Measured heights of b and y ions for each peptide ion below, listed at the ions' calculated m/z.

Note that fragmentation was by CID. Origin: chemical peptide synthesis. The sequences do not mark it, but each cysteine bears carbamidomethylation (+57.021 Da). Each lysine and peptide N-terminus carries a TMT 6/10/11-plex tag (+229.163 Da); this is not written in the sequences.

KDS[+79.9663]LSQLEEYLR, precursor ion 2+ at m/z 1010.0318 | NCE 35
451.2664 ... 80 y3+ | 519.2667 ... 10 y8++
580.3090 ... 130 y4+ | 587.4281 ... 130 b1+
655.8597 ... 20 b7++ | 659.3079 ... 20 y10++
702.4550 ... 999 b2+ | 709.3515 ... 90 y5+
716.8214 ... 40 y11++ | 720.3810 ... 70 b8++
784.9023 ... 30 b9++ | 822.4356 ... 310 y6+
866.4340 ... 40 b10++ | 869.4534 ... 10 b3+
922.9760 ... 50 b11++ | 950.4942 ... 60 y7+
982.5375 ... 60 b4+ | 1037.5262 ... 130 y8+
1069.5695 ... 10 b5+ | 1150.6102 ... 180 y9+
1197.6281 ... 30 b6+ | 1310.7122 ... 30 b7+
1317.6086 ... 430 y10+ | 1432.6356 ... 30 y11+
1439.7548 ... 50 b8+ | 1568.7974 ... 30 b9+
1731.8606 ... 10 b10+ | 1844.9447 ... 20 b11+

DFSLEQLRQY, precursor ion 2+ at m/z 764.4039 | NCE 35
310.1397 ... 20 y2+ | 345.1971 ... 370 b1+
354.1954 ... 20 y5++ | 466.2408 ... 80 y3+
475.2587 ... 10 y7++ | 492.2656 ... 130 b2+
579.3250 ... 320 y4+ | 609.8376 ... 999 b8++
673.8669 ... 230 b9++ | 692.3817 ... 360 b4+
707.3835 ... 430 y5+ | 821.4243 ... 559 b5+
836.4261 ... 160 y6+ | 949.4828 ... 599 b6+
1036.5422 ... 250 y8+ | 1062.5669 ... 240 b7+
1183.6106 ... 480 y9+ | 1218.6680 ... 20 b8+

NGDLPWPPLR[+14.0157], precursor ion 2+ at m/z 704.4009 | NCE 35
344.2131 ... 40 b1+ | 399.2714 ... 10 y3+
401.2346 ... 30 b2+ | 496.3242 ... 130 y4+
516.2615 ... 999 b3+ | 629.3456 ... 200 b4+
682.4035 ... 50 y5+ | 726.3984 ... 20 b5+
779.4563 ... 210 y6+ | 892.5403 ... 709 y7+
912.4777 ... 270 b6+ | 1007.5673 ... 20 y8+
1009.5305 ... 10 b7+ | 1064.5887 ... 40 y9+
1219.6672 ... 60 b9+

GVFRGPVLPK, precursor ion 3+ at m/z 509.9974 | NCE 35
237.1679 ... 118 y2++ | 287.1917 ... 26 b1+
293.7099 ... 13 y3++ | 345.2184 ... 434 b4++
373.7292 ... 105 b5++ | 376.2757 ... 171 y1+
386.2601 ... 79 b2+ | 391.7705 ... 13 y5++
422.2556 ... 26 b6++ | 471.7898 ... 158 b7++
473.3285 ... 999 y2+ | 498.3318 ... 39 y7++
528.3318 ... 171 b8++ | 533.3285 ... 92 b3+
571.8660 ... 53 y8++ | 576.8582 ... 53 b9++
586.4125 ... 289 y3+ | 621.4002 ... 39 y9++
685.4810 ... 946 y4+ | 689.4296 ... 39 b4+
782.5338 ... 53 y5+ | 839.5552 ... 131 y6+
942.5723 ... 13 b7+ | 1055.6564 ... 66 b8+

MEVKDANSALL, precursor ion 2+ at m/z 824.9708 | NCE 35
361.2107 ... 20 b1+ | 490.2533 ... 60 b2+
531.3069 ... 340 b5++ | 566.8254 ... 50 b6++
589.3217 ... 30 b3+ | 623.8469 ... 150 b7++
667.3629 ... 250 b8++ | 703.3621 ... 739 y7+
759.4235 ... 999 b10++ | 946.5796 ... 20 b4+
1060.6200 ... 40 y8+ | 1061.6066 ... 70 b5+
1132.6437 ... 20 b6+ | 1159.6884 ... 50 y9+
1246.6865 ... 10 b7+ | 1288.7310 ... 30 y10+

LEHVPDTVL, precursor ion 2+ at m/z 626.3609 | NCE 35
354.7157 ... 40 b4++ | 460.7556 ... 120 b6++
472.2969 ... 30 b2+ | 511.2794 ... 310 b7++
544.2977 ... 410 y5+ | 560.8137 ... 509 b8++
609.3558 ... 170 b3+ | 643.3661 ... 40 y6+
708.4242 ... 999 b4+ | 920.5039 ... 30 b6+
1021.5516 ... 10 b7+

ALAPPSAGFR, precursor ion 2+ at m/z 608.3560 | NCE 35
175.1190 ... 20 y1+ | 301.2073 ... 350 b1+
366.1954 ... 10 y7++ | 379.2088 ... 10 y3+
414.2914 ... 579 b2+ | 450.2459 ... 20 y4+
458.2560 ... 20 y9++ | 485.3285 ... 949 b3+
537.2780 ... 30 y5+ | 582.3813 ... 50 b4+
634.3307 ... 80 y6+ | 731.3835 ... 999 y7+
766.4661 ... 60 b6+ | 802.4206 ... 450 y8+
837.5032 ... 100 b7+ | 894.5247 ... 110 b8+
915.5047 ... 370 y9+ | 1041.5930 ... 90 b9+

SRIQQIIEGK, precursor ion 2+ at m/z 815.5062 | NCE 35
317.2022 ... 20 b1+ | 376.2757 ... 190 y1+
421.7559 ... 20 b5++ | 433.2972 ... 999 y2+
473.3033 ... 120 b2+ | 478.2979 ... 30 b6++
534.8400 ... 50 b7++ | 562.3398 ... 350 y3+
586.3874 ... 50 b3+ | 599.3613 ... 150 b8++
627.8720 ... 40 b9++ | 657.4088 ... 80 y9++
675.4238 ... 340 y4+ | 714.4460 ... 130 b4+
788.5079 ... 190 y5+ | 842.5046 ... 80 b5+
916.5665 ... 80 y6+ | 955.5886 ... 160 b6+
1044.6251 ... 90 y7+ | 1068.6727 ... 270 b7+
1157.7091 ... 200 y8+ | 1197.7153 ... 919 b8+
1254.7367 ... 150 b9+ | 1313.8103 ... 20 y9+

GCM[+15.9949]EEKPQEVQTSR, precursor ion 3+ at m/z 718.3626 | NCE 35
262.1510 ... 33 y2+ | 287.1917 ... 11 b1+
363.1987 ... 77 y3+ | 447.2223 ... 66 b2+
472.7434 ... 44 y8++ | 491.2572 ... 77 y4+
590.3256 ... 450 y5+ | 594.2577 ... 22 b3+
605.3040 ... 999 b6++ | 651.3724 ... 604 y9++
653.8304 ... 77 b7++ | 723.3003 ... 33 b4+
780.4150 ... 88 y11++ | 782.3810 ... 538 b9++
831.9152 ... 285 b10++ | 847.4268 ... 44 y7+
852.3429 ... 241 b5+ | 853.9327 ... 99 y12++
895.9445 ... 285 b11++ | 933.9480 ... 22 y13++
944.4796 ... 801 y8+ | 946.4683 ... 220 b12++
989.9844 ... 230 b13++ | 1209.6008 ... 33 b6+
1301.7374 ... 22 y9+

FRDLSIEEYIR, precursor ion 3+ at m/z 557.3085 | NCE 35
175.1190 ... 270 y1+ | 267.1735 ... 100 b2++
288.2030 ... 230 y2+ | 324.6870 ... 569 b3++
355.1794 ... 30 y5++ | 377.2386 ... 110 b1+
381.2290 ... 60 b4++ | 424.7450 ... 130 b5++
451.2664 ... 420 y3+ | 455.2375 ... 20 y7++
481.2870 ... 90 b6++ | 511.7795 ... 40 y8++
533.3397 ... 30 b2+ | 545.8083 ... 460 b7++
580.3090 ... 340 y4+ | 610.3297 ... 999 b8++
647.3435 ... 40 y10++ | 648.3667 ... 80 b3+
691.8613 ... 959 b9++ | 709.3515 ... 460 y5+
748.4033 ... 440 b10++ | 761.4507 ... 20 b4+
822.4356 ... 200 y6+ | 848.4828 ... 20 b5+
909.4677 ... 120 y7+ | 961.5668 ... 10 b6+
1022.5517 ... 270 y8+ | 1090.6094 ... 10 b7+
1137.5786 ... 30 y9+ | 1219.6520 ... 60 b8+
1382.7153 ... 60 b9+